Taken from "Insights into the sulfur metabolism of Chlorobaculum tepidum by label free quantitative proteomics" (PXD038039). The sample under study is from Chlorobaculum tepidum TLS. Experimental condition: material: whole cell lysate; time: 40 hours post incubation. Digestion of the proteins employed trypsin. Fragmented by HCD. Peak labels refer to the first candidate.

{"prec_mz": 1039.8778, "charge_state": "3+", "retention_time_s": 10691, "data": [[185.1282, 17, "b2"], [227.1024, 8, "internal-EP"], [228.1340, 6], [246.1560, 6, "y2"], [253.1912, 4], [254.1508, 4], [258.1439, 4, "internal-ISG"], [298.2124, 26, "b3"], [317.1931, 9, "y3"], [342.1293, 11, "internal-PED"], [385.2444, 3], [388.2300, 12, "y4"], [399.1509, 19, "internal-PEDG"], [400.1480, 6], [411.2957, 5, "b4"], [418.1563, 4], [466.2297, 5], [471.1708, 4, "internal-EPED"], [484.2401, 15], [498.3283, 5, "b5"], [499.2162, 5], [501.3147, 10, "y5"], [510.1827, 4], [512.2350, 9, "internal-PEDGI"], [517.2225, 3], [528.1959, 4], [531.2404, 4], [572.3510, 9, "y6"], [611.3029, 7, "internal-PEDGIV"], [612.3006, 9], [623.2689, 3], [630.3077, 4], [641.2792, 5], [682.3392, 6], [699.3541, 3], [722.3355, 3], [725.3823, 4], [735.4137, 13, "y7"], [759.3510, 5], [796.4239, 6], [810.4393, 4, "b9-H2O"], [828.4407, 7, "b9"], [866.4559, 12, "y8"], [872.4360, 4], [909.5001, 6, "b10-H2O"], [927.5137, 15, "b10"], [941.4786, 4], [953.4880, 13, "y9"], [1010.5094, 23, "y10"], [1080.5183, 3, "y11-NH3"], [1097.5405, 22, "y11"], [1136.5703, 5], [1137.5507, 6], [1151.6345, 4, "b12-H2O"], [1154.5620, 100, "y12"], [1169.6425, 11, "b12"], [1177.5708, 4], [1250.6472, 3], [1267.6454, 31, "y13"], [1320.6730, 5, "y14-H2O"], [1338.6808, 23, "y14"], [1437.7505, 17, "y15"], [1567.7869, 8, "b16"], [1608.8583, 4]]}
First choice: ALIISGTGDVIEPEDGIVAIGSGSMYALAAAR
Conf.: very strong, 99%
Monoisotopic mass: 3116.6064 Da
Precursor mass error: +1.7 ppm
Explained intensity: 77%